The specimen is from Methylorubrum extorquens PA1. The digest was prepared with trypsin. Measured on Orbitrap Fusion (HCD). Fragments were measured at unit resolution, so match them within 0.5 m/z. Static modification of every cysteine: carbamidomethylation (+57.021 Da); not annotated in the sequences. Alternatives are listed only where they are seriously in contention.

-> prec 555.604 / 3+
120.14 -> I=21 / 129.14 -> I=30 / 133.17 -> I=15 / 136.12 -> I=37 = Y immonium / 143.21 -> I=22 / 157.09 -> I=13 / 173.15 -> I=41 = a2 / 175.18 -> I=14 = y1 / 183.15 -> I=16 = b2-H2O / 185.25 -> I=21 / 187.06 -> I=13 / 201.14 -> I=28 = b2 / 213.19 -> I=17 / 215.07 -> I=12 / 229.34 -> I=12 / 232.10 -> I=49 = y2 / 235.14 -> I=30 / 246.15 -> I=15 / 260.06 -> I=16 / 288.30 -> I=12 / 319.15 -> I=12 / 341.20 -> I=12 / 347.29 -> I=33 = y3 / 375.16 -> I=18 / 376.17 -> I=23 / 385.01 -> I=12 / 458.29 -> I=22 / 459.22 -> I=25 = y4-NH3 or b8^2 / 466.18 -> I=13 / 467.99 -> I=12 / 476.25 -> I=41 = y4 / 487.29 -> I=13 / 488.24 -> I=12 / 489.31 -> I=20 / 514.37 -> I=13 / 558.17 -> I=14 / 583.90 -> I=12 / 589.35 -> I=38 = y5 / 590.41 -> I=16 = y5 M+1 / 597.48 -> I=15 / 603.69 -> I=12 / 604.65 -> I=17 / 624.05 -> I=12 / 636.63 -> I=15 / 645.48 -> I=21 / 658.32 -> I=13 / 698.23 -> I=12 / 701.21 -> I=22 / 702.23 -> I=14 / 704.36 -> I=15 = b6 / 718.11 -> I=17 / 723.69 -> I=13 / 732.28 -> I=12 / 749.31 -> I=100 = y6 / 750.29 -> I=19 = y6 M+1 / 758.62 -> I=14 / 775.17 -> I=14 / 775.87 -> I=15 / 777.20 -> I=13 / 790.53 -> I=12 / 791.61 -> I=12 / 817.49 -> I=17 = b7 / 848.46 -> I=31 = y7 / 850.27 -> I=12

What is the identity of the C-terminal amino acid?
R, that is, arginine.

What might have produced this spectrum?
SIQPDYLVCLEDGR
Probability correct: 0.99

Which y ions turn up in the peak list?
y1, y2, y3, y4, y5, y6 and y7.

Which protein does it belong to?
Transcriptional regulatory protein mucR (mucR, A0A2N9AZ28), residues 80 to 93; number of other genes with the same peptide: 2.